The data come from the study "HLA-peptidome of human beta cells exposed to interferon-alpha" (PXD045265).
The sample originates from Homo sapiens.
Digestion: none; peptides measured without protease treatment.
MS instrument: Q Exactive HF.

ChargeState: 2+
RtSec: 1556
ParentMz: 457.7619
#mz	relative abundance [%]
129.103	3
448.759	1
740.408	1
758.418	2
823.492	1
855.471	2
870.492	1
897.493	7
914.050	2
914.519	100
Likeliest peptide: RTGPSLAGR
ID confidence: very likely
Monoisotopic mass: 913.5094 Da | Precursor mass error: -0.1 ppm | Intensity explained: 87% | Backbone bonds with an ion: 2 of 8 | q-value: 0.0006 | Residues the ladder does not order: T2-G8
Peak assignments: 448.759 = prec-H2O++; 740.408 = b8; 758.418 = y8; 914.519 = prec